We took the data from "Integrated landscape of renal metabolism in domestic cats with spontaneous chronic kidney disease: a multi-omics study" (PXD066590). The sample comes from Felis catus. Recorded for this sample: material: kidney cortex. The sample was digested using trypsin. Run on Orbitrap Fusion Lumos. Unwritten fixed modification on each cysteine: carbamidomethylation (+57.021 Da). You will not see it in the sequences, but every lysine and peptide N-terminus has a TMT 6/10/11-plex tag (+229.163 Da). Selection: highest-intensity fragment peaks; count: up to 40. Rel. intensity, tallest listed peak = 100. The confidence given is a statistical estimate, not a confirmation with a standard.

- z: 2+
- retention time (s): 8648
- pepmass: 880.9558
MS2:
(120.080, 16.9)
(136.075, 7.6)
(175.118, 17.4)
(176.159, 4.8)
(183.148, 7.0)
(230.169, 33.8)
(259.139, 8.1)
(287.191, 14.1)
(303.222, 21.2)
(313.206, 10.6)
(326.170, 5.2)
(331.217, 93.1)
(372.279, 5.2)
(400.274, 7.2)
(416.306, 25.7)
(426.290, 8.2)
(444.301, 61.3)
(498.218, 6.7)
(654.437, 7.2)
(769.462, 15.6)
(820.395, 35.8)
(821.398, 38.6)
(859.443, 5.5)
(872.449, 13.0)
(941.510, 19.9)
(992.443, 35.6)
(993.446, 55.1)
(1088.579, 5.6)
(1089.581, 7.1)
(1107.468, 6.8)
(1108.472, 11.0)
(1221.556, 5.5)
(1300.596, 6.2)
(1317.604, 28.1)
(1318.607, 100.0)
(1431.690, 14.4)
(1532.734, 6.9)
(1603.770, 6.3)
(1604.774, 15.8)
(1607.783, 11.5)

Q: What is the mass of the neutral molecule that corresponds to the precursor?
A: 1759.897 Da. Working: subtract the proton mass 1.00728 from the m/z, then multiply by 2.

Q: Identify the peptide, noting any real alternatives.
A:
1. TIPIDGDFFSYTR | confident, 99%

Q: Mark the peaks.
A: {"120.080": "imm. F", "136.075": "imm. Y", "175.118": "y_1", "230.169": "intact tag", "259.139": "y_2-NH3", "303.222": "a_1", "326.170": "int. PID", "331.217": "b_1", "416.306": "a_2", "426.290": "b_2-H2O", "444.301": "b_2", "498.218": "int. PIDGD", "654.437": "b_4", "769.462": "b_5", "820.395": "y_6", "941.510": "b_7", "992.443": "y_8", "1088.579": "b_8", "1089.581": "b_8 isotope", "1107.468": "y_9", "1317.604": "y_11"}

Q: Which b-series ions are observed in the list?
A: b1, b2, b4, b5, b7 and b8.

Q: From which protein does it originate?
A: Aldehyde dehydrogenase domain-containing protein (ALDH2, A0ABI8ADG5), residues 160 to 172.

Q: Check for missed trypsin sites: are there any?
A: Missed cleavages: none.